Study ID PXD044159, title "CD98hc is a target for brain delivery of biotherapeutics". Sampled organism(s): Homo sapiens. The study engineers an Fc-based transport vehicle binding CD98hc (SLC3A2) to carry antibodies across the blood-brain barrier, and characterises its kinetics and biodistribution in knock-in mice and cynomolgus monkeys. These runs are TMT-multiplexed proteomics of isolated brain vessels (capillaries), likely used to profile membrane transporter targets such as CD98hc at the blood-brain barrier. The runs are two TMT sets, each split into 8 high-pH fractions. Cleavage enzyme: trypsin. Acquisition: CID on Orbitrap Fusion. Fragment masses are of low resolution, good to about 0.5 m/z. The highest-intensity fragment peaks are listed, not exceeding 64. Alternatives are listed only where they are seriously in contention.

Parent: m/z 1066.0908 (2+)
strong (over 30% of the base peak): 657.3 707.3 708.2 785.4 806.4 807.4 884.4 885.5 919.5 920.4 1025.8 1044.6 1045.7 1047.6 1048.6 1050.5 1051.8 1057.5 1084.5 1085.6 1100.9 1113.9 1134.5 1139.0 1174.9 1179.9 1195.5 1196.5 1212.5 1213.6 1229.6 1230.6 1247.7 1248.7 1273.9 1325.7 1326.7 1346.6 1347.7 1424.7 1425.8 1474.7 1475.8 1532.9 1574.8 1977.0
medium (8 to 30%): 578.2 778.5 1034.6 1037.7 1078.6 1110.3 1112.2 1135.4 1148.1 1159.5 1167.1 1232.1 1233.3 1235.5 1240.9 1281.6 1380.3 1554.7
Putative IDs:
1) (+229.16)-GYQEVIQSIVQGPGTLGR - 99%
Modifications: a TMT 6/10/11-plex tag on the N-terminus | Formula: C91[13C]4H156N25[15N]O29 | Theoretical neutral mass: 2130.1636 Da | Source protein: Rho guanine nucleotide exchange factor 17 (ARHGEF17, Q96PE2) | Species: Homo sapiens | Measured neutral mass: 2130.167 Da | Order not fixed by the main ion series: G1-Q3, G12-R18
Fragment annotation: 578.2 b3, 657.3 y7, 707.3 b4, 708.2 b4 isotope, 778.5 a5, 785.4 y8, 806.4 b5, 807.4 b5 isotope, 884.4 y9, 919.5 b6, 920.4 b6 isotope, 1047.6 b7, 1084.5 y11, 1085.6 y11 isotope, 1134.5 b8, 1212.5 y12, 1229.6 b9-H2O, 1230.6 b9-H2O isotope, 1247.7 b9, 1325.7 y13, 1346.6 b10, 1424.7 y14, 1474.7 b11